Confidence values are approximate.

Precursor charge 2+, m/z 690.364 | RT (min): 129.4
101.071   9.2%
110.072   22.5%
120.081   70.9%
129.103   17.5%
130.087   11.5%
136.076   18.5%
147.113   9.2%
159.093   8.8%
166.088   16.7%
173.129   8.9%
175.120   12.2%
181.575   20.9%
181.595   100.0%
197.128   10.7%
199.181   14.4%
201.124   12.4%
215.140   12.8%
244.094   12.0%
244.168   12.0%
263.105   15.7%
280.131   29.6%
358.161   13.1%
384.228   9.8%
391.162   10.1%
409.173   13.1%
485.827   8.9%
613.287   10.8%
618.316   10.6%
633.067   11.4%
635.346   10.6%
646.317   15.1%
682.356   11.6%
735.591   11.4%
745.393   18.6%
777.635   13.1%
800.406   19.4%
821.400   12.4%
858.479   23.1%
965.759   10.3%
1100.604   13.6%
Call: VGVQDFVLLENF
Match probability: 0.99
Runners-up: none found
Modified residues: none | Elemental formula: C65H98N14O19 | Calculated monoisotopic mass: 1378.7133 Da | Share of listed intensity explained: 41% | Backbone bonds with an ion: 7 of 11 | Termini: one end was not made by the enzyme | Order not fixed by the main ion series: V1-Q4, D5-F6
Peaks accounted for: 101.07 -> immonium Q, 120.08 -> immonium F, 129.10 -> a2, 166.09 -> y1, 263.11 -> y2-NH3, 280.13 -> y2, 384.23 -> b4, 391.16 -> y3-H2O, 409.17 -> y3, 618.32 -> y5-NH3, 635.35 -> y5, 646.32 -> b6, 745.39 -> b7, 858.48 -> b8, 1100.60 -> b10

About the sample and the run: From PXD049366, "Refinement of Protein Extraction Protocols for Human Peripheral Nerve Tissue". Material from Homo sapiens was analysed. Experimental condition: material: sural nerve tissue, fresh frozen; extract: RIPA buffer then 8 M urea, Bullet Blender; dose: 4700 µg tissue. Proteolysis: trypsin. The measurements used Orbitrap Eclipse as the mass spectrometer and HCD for fragmentation.